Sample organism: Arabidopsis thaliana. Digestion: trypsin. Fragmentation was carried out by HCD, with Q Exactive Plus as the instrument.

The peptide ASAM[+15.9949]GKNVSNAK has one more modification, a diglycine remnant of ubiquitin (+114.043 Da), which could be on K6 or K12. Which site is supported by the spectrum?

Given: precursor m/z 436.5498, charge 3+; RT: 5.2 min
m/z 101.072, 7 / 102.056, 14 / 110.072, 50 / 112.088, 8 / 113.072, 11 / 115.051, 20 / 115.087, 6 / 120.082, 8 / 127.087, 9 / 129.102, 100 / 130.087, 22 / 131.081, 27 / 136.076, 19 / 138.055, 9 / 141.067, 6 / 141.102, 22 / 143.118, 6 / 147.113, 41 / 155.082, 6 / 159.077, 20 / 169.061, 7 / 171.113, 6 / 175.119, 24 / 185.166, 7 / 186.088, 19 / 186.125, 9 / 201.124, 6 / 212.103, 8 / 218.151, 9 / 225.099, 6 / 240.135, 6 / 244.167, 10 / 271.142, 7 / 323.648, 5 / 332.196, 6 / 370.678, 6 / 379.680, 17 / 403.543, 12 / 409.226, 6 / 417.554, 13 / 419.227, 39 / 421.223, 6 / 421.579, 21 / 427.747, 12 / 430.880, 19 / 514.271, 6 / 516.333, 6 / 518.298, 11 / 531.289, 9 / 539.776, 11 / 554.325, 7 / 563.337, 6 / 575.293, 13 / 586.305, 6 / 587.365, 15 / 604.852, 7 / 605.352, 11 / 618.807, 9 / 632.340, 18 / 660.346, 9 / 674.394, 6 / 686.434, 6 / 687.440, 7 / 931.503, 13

The modified site is K6, giving ASAM[+15.9949]GK[+114.0429]NVSNAK. Evidence: y1 at 147.113, y4 at 419.227 and y5 at 518.298. Fits K6. Does not fit K12.

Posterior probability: 99%
Explained peaks:
ion	m/z
y1-H2O	129.102
y1	147.113
y4	419.227
a2	131.081
y1-NH3	130.087
b2	159.077
parent-NH3^3	430.880
y6	632.340
y8	931.503
y10^2	575.293
y9^2	539.776
y5	518.298
y2	218.151
y11^2	618.807
b3-H2O	212.103
b2-H2O	141.067
y3	332.196
y2-NH3	201.124